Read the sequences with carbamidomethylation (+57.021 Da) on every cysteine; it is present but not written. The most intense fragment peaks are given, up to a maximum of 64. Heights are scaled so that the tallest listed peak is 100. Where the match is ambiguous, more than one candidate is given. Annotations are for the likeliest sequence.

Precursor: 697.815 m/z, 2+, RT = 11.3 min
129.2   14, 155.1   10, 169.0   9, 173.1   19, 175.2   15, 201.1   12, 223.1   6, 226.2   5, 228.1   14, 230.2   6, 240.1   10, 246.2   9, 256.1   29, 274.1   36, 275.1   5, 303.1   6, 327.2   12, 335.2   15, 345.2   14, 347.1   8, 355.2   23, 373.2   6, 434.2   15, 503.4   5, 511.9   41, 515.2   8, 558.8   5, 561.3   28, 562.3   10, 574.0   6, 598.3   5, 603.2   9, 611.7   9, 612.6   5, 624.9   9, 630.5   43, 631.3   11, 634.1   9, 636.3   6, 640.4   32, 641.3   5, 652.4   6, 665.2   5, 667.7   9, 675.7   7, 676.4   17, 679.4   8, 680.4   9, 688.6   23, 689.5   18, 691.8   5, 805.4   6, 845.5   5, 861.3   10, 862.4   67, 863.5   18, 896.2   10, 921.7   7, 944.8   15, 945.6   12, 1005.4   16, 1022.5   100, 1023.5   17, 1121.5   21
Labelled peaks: b2-H2O = 155.1, b2 = 173.1, y1 = 175.2, a3 = 246.2, b3-H2O = 256.1, b3 = 274.1, y2 = 335.2, a4 = 345.2, b4-H2O = 355.2, b4 = 373.2, y3 = 434.2, y8^2 = 511.9, b5-H2O = 515.2, y9^2 = 561.3, y4 = 562.3, y11^2 = 640.4, y5 = 676.4, prec-H2O^2 = 688.6, y7-NH3 = 845.5, y7 = 862.4, y7 iso1 = 863.5, y8-NH3 = 1005.4, y8 = 1022.5, y8 iso1 = 1023.5, y9 = 1121.5
Putative peptide: DGTVCGENKVCR, confident, 99%
Formula: C53H91N19O21S2
Bonds covered: 10 of 11
Protein match: Disintegrin and metalloproteinase domain-containing protein 2 (ADAM2, A0A8D1KBK0)
Residues: 590-601
Residues the ladder does not order: G6-E7

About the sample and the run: The sample under study is from Sus scrofa domesticus. Extracellular vesicles isolated by differential ultracentrifugation and 0.22 µm filtration; lysed in 8 M urea, trypsin digested; nano-LC C18 75 min gradient on UltiMate 3000 coupled to Orbitrap Fusion Lumos, positive mode, data-dependent acquisition. Sample conditions: strain: Duroc; material: seminal plasma extracellular vesicles; method: nano-LC C18, Orbitrap Fusion Lumos, positive mode, data-dependent acquisition. Peptides were generated by digestion with trypsin. Fragmentation: HCD. Low-resolution MS/MS; allow 0.5 m/z on fragment masses.